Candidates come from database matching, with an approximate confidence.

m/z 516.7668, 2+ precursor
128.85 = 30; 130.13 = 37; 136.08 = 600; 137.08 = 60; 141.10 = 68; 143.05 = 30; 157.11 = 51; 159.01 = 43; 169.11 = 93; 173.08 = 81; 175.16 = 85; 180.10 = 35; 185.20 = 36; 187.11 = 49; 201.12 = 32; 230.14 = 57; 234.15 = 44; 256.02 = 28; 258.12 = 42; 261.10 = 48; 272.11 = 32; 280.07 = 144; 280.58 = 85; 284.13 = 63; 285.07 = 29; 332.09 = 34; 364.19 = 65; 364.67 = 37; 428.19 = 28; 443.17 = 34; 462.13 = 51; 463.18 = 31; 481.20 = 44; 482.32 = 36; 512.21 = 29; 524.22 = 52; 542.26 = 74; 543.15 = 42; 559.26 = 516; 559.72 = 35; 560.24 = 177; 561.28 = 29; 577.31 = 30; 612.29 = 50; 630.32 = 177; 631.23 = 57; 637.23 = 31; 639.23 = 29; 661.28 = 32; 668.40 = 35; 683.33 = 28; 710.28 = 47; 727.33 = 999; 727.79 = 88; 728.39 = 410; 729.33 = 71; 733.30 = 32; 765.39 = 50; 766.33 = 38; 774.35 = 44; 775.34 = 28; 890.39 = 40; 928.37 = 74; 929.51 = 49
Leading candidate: AAYPAPWTR
Probability correct: 99%
Error: +0.2 ppm | Bonds covered: 6 of 8 | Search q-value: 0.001 | From protein: Glycine dehydrogenase (decarboxylating) (gcvP, Q10UY1)
Fragment assignments:
128.85 = 30 [n/a]; 130.13 = 37 [n/a]; 136.08 = 600 [Y immonium]; 137.08 = 60 [n/a]; 141.10 = 68 [n/a]; 143.05 = 30 [b2]; 157.11 = 51 [y1-H2O]; 159.01 = 43 [W immonium]; 169.11 = 93 [n/a]; 173.08 = 81 [n/a]; 175.16 = 85 [y1]; 180.10 = 35 [n/a]; 185.20 = 36 [n/a]; 187.11 = 49 [n/a]; 201.12 = 32 [n/a]; 230.14 = 57 [n/a]; 234.15 = 44 [n/a]; 256.02 = 28 [n/a]; 258.12 = 42 [y2-H2O]; 261.10 = 48 [n/a]; 272.11 = 32 [n/a]; 280.07 = 144 [y4^2]; 280.58 = 85 [n/a]; 284.13 = 63 [n/a]; 285.07 = 29 [n/a]; 332.09 = 34 [n/a]; 364.19 = 65 [y6^2]; 364.67 = 37 [n/a]; 428.19 = 28 [n/a]; 443.17 = 34 [n/a]; 462.13 = 51 [y3]; 463.18 = 31 [n/a]; 481.20 = 44 [n/a]; 482.32 = 36 [n/a]; 512.21 = 29 [n/a]; 524.22 = 52 [n/a]; 542.26 = 74 [y4-NH3]; 543.15 = 42 [n/a]; 559.26 = 516 [y4]; 559.72 = 35 [n/a]; 560.24 = 177 [n/a]; 561.28 = 29 [n/a]; 577.31 = 30 [n/a]; 612.29 = 50 [y5-H2O]; 630.32 = 177 [y5]; 631.23 = 57 [y5 isotope]; 637.23 = 31 [n/a]; 639.23 = 29 [n/a]; 661.28 = 32 [n/a]; 668.40 = 35 [n/a]; 683.33 = 28 [n/a]; 710.28 = 47 [n/a]; 727.33 = 999 [y6]; 727.79 = 88 [n/a]; 728.39 = 410 [n/a]; 729.33 = 71 [n/a]; 733.30 = 32 [n/a]; 765.39 = 50 [n/a]; 766.33 = 38 [n/a]; 774.35 = 44 [n/a]; 775.34 = 28 [n/a]; 890.39 = 40 [y7]; 928.37 = 74 [n/a]; 929.51 = 49 [n/a]

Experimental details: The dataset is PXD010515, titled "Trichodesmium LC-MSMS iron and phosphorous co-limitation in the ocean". Sampled organism(s): Trichodesmium erythraeum IMS101. Recorded for this sample: strain: IMS101. Protease: trypsin. Acquisition was done on Orbitrap Fusion. Expect fragment mass errors of up to 0.5 m/z.